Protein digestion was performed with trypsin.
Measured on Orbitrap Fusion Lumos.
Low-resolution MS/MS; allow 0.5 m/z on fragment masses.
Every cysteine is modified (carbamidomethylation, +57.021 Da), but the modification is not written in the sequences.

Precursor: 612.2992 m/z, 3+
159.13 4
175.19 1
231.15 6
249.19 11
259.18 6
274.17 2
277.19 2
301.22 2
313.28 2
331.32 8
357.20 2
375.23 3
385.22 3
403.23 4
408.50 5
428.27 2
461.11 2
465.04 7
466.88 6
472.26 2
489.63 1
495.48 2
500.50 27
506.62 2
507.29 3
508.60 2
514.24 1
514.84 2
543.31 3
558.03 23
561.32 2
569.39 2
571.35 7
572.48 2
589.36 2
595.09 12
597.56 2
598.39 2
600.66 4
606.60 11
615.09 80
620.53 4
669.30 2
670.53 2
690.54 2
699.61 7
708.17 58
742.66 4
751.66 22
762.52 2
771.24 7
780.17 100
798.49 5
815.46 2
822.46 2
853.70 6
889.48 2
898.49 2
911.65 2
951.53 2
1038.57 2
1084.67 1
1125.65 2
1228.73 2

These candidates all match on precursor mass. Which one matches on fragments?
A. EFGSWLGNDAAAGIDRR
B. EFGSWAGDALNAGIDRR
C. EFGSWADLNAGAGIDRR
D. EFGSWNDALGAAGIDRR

D = EFGSWNDALGAAGIDRR. Counting the matched b and y ions gives 11 for A, 9 for B, 12 for C and 14 for D.

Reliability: 0.99
Peaks accounted for: 780.17 is y15^2; 615.09 is y12^2; 708.17 is y13^2; 500.50 is y10^2; 558.03 is y11^2; 751.66 is y14^2; 249.19 is a2; 331.32 is y2; 465.04 is y9^2; 259.18 is b2-H2O; 853.70 is y16^2; 408.50 is y8^2; 798.49 is y8-NH3; 403.23 is b4-H2O; 159.13 is Imm-W; 277.19 is b2; 815.46 is y8